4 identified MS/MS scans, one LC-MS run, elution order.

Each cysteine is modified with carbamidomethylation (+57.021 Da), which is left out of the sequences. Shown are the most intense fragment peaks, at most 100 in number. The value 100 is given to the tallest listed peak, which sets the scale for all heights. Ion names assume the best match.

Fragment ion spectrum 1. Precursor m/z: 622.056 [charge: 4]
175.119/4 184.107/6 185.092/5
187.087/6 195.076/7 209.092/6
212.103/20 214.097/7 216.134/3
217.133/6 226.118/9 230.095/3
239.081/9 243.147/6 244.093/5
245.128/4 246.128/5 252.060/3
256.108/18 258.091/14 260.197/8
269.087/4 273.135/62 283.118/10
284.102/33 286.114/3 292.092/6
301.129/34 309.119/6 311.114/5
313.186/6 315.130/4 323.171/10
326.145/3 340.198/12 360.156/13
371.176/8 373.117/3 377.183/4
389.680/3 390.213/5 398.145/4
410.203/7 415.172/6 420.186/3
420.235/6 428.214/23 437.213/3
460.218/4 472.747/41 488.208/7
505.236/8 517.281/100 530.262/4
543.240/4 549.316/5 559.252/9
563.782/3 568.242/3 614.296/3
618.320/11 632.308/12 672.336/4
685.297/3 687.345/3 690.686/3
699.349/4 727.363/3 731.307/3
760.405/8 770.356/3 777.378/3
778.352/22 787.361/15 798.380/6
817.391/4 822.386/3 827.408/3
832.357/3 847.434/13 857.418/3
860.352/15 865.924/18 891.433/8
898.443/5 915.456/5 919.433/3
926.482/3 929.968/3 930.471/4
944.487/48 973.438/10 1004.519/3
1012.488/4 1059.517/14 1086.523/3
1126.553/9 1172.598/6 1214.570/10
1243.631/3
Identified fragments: 184.107 [NP-28 internal]; 185.092 [PS internal]; 212.103 [NP internal]; 216.134 [SK internal]; 217.133 [PF-28 internal]; 230.095 [PC-28 internal]; 243.147 [NK internal]; 244.093 [DQ internal]; 245.128 [PF internal]; 258.091 [PC internal]; 260.197 [y2]; 273.135 [a2]; 283.118 [b2-18]; 284.102 [b2-17]; 301.129 [b2]; 313.186 [QAL internal]; 315.130 [DQA internal]; 326.145 [NPN internal]; 340.198 [PNK internal]; 360.156 [PFD internal]; 371.176 [PCL internal]; 373.117 [DPC internal]; 398.145 [b3-17]; 415.172 [b3]; 428.214 [DQAL internal]; 472.747 [y8^2]; 517.281 [y4]; 530.262 [y9^2]; 559.252 [PFDQA internal]; 614.296 [y5-18]; 632.308 [y5]; 672.336 [PFDQAL internal]; 685.297 [PSKDPC internal]; 690.686 [y18^3]; 699.349 [PNKPFD internal]; 760.405 [y6]; 817.391 [y14^2]; 847.434 [y7]; 857.418 [y15-17^2]; 865.924 [y15^2]; 926.482 [y8-18]; 929.968 [y16^2]; 930.471 [y16^2 iso1]; 944.487 [y8]; 1059.517 [y9]; 1172.598 [y10]; 1243.631 [y11]
Interpretation: NWNPNKPFDQALDPSKDPCLK via the M+1 peak, 0.90
Monoisotopic mass: 2483.1903 Da
Protein match: Testican-1 (SPOCK1, Q08629)

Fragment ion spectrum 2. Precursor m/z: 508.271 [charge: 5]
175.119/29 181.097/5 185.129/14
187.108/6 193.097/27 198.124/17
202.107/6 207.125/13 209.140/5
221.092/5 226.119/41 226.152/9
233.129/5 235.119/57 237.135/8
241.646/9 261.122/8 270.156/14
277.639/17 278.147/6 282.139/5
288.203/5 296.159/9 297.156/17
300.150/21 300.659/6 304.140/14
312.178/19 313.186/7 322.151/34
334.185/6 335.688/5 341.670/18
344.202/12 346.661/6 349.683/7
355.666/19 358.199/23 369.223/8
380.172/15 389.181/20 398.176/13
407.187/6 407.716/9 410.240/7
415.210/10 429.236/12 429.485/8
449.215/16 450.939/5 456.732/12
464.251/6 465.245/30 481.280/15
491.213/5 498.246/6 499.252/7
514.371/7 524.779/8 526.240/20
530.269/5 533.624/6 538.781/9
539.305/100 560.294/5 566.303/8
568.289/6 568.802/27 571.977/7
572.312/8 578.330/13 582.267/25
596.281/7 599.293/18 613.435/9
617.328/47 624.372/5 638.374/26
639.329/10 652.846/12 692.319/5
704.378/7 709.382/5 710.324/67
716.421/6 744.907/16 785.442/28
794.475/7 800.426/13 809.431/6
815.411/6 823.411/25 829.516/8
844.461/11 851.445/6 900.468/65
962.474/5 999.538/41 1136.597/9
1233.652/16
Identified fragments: 175.119 [y1]; 185.129 [AL internal]; 198.124 [PQ-28 internal]; 207.125 [PH-28 internal]; 209.140 [HV-28 internal]; 226.119 [PQ internal]; 233.129 [PY-28 internal]; 235.119 [PH internal]; 237.135 [HV internal]; 241.646 [y4^2]; 261.122 [PY internal]; 270.156 [y5^2]; 297.156 [PQA internal]; 304.140 [b3-18]; 312.178 [y2]; 313.186 [QAL internal]; 322.151 [b3]; 334.185 [PHV internal]; 346.661 [b6-18^2]; 355.666 [b6^2]; 389.181 [PYQ internal]; 410.240 [LPQA internal]; 449.215 [PHVD internal]; 481.280 [PQALA internal]; 526.240 [HPYQ internal]; 539.305 [y5]; 560.294 [y10-17^2]; 568.802 [y10^2]; 571.977 [y16^3]; 572.312 [y16^3 iso1]; 578.330 [PQALAP internal]; 582.267 [b5]; 596.281 [PHVDF internal]; 617.328 [y11^2]; 638.374 [y6]; 652.846 [y12^2]; 692.319 [b6-18]; 710.324 [b6]; 744.907 [y14^2]; 785.442 [y7]; 800.426 [y15-17^2]; 823.411 [b7]; 900.468 [y8]; 999.538 [y9]; 1136.597 [y10]; 1233.652 [y11]
Interpretation: SPHPYQLPQALAPHVDFVGGLHR via the M+1 peak, 0.90
Monoisotopic mass: 2535.3135 Da
Protein match: Tripeptidyl-peptidase 1 (TPP1, O14773)

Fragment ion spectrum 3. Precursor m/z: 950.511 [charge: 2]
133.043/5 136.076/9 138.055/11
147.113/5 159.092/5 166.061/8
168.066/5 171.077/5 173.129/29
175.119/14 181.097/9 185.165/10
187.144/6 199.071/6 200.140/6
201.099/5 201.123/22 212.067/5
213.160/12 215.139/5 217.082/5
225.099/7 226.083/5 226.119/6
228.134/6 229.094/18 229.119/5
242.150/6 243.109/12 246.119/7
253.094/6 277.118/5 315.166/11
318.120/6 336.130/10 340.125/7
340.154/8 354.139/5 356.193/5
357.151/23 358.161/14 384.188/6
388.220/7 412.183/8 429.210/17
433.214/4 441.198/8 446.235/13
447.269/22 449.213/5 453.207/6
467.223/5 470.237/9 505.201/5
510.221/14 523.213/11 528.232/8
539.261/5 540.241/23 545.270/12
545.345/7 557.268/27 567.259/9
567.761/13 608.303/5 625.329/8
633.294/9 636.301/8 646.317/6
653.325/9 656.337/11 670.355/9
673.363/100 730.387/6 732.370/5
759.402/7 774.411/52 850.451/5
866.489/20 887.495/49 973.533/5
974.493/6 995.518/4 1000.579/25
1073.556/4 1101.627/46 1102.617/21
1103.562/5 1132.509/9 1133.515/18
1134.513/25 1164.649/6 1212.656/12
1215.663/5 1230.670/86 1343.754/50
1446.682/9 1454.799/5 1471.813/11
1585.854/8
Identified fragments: 147.113 [y1]; 173.129 [a2]; 187.144 [TL-28 internal]; 200.140 [LN-28 internal]; 201.099 [NN-28 internal]; 201.123 [b2]; 215.139 [TL internal]; 228.134 [LN internal]; 229.094 [NN internal]; 242.150 [QI internal]; 243.109 [NQ internal]; 315.166 [b3]; 356.193 [NQI internal]; 357.151 [NNQ internal]; 412.183 [b4-17]; 429.210 [b4]; 447.269 [y4]; 470.237 [LNNQ internal]; 539.261 [b5-18]; 540.241 [b5-17]; 557.268 [b5]; 653.325 [b6-17]; 656.337 [y6-17]; 670.355 [b6]; 673.363 [y6]; 774.411 [y7]; 850.451 [y15^2]; 887.495 [y8]; 995.518 [b9-18]; 1000.579 [y9]; 1101.627 [y10]; 1212.656 [y11-18]; 1230.670 [y11]; 1343.754 [y12]; 1454.799 [y13-17]; 1471.813 [y13]; 1585.854 [y14]
Interpretation: SLNNQIETLLTPEGSRK, 0.99
Monoisotopic mass: 1899.0062 Da
Protein match: Collagen alpha-2(I) chain (COL1A2, P08123)

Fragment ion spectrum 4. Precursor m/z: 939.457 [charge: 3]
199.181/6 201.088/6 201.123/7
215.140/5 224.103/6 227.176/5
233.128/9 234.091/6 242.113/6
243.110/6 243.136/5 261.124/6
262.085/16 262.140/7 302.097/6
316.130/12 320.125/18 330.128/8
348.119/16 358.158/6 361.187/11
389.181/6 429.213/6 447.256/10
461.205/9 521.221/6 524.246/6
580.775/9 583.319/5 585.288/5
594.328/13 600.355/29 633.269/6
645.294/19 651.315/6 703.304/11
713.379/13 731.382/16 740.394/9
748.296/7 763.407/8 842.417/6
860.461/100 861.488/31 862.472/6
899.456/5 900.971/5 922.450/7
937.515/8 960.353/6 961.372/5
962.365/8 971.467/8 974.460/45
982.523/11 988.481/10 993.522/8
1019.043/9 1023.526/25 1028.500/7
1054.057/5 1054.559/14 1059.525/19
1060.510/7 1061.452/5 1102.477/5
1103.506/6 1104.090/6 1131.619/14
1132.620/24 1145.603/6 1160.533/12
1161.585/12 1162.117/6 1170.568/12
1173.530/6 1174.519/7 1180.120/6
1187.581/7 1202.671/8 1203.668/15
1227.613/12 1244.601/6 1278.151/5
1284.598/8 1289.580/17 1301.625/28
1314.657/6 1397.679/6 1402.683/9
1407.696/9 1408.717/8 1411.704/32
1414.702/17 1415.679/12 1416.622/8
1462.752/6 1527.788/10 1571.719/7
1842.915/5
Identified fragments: 234.091 [a2]; 262.085 [b2]; 262.140 [y2]; 429.213 [IWE internal]; 447.256 [y4]; 580.775 [b10^2]; 585.288 [y10-18^2]; 594.328 [y5]; 633.269 [b6]; 645.294 [b11^2]; 651.315 [y11^2]; 713.379 [y6-18]; 731.382 [y6]; 748.296 [b7]; 842.417 [y7-18]; 971.467 [y8-17]; 974.460 [b9]; 988.481 [y8]; 1059.525 [y9]; 1103.506 [b19-17^2]; 1160.533 [b10]; 1170.568 [y10-17]; 1187.581 [y10]; 1278.151 [y22^2]; 1284.598 [y11-17]; 1289.580 [b11]; 1301.625 [y11]; 1397.679 [y12-17]; 1402.683 [b12]; 1414.702 [y12]; 1527.788 [y13]; 1842.915 [y15]
Interpretation: (+43.01)-SMGGKEDLIWELLNQAQEHFGKDK, 0.99
Monoisotopic mass: 2815.3599 Da
Protein match: Serotransferrin (TF, P02787)

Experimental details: Material from Homo sapiens was analysed. The sample was digested using trypsin. The spectra were recorded with HCD fragmentation.